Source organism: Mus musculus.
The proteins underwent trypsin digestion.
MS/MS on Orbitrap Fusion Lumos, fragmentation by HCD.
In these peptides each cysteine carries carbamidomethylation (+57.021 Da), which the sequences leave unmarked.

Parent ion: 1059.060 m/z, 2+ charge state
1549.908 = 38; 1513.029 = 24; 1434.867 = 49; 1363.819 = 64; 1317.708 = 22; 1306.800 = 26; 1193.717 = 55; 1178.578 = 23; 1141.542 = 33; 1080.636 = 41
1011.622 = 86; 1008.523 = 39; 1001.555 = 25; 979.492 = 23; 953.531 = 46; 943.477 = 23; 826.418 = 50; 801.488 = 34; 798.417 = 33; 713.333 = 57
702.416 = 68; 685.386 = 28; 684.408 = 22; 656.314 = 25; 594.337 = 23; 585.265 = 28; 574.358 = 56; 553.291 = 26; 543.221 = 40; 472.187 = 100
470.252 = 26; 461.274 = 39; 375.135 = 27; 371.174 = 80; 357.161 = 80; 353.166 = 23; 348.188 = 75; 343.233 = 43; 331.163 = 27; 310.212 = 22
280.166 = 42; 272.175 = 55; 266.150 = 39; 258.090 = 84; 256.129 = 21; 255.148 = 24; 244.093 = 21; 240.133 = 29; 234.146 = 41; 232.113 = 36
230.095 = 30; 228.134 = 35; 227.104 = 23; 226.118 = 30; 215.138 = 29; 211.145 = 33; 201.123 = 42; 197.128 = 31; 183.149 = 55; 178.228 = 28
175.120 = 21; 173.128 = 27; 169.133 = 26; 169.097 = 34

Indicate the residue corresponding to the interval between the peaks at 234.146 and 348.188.
The interval measures 114.042 and matches asparagine (N), residue mass 114.043.

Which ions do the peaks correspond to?
234.15 y2 +SK
348.19 y3 +N
461.27 y4 +L
574.36 y5 +L
702.42 y6 +Q
801.49 y7 +V
1011.62 y9 +PL
211.15 b2 +IP
371.17 b3 +C
470.25 b4 +V
585.27 b5 +D
656.31 b6 +A
713.33 b7 +G
826.42 b8 +L
331.16 y3-NH3
684.41 y6-H2O
685.39 y6-NH3
1080.64 y10-H3PO4
1193.72 y11-H3PO4
1306.80 y12-H3PO4
1363.82 y13-H3PO4
1434.87 y14-H3PO4
1549.91 y15-H3PO4
953.53 y18-H3PO4(2+)
353.17 b3-H2O
1008.52 b10-H3PO4
1317.71 b13-H3PO4
183.15 a2
798.42 a8
228.13 internal VQ
230.10 internal PC-CO
244.09 internal DAG
258.09 internal PC
310.21 internal PLV
357.16 internal PCV
375.14 internal CVD
472.19 internal PCVD

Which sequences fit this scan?
IPCVDAGLIS[+79.9663]PLVQLLNSK - 99%

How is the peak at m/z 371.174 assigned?
m/z 371.174 is labelled b3, which refers to the first 3 residues (IPC), charge 1+.

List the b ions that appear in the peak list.
b2, b3, b4, b5, b6, b7 and b8.

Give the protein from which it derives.
Rap1 GTPase-GDP dissociation stimulator 1 (Rap1gds1, E9Q912), residues 83 to 101 (not unique: other genes encoding it, 1).